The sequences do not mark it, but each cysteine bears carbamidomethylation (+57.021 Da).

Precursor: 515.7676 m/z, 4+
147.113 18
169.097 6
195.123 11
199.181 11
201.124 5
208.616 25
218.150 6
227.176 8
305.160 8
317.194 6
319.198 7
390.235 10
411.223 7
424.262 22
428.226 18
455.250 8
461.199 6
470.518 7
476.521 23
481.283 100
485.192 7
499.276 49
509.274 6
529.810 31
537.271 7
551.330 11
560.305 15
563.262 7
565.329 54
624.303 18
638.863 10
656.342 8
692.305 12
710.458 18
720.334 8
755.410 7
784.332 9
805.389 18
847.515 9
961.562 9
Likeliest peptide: VRVELLHNPAFCSM[Oxidation]ATAK (confidence 99%)
Mods: oxidation on M14; Formula: C89H146N26O26S2; Theoretical neutral mass: 2059.0343 Da; Cleavages seen: 12 of 17; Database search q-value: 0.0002; Protein match: Complement C3 (C3, P01027); Observed mass: 2059.041 Da; Order not fixed by the main ion series: V1-L6
Ion assignments:
- 147.113: y1
- 218.150: y2
- 319.198: y3
- 390.235: y4
- 537.271: y5
- 624.303: y6
- 784.332: y7
- 710.458: b6
- 847.515: b7
- 424.262: b7 2+
- 961.562: b8
- 481.283: b8 2+
- 529.810: b9 2+
- 565.329: b10 2+
- 638.863: b11 2+
- 201.124: y2-NH3
- 560.305: y6-CH4SO
- 720.334: y7-CH4SO
- 169.097: internal PA
- 199.181: internal LL-CO
- 227.176: internal LL

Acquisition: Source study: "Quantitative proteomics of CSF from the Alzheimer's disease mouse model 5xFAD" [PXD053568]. Species sampled: Mus musculus. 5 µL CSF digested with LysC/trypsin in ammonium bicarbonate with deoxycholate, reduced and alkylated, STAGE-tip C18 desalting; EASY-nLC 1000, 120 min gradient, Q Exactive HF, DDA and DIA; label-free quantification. Experimental condition: material: cerebrospinal fluid. The digestion used trypsin. How were the spectra acquired? On Q Exactive HF, using HCD.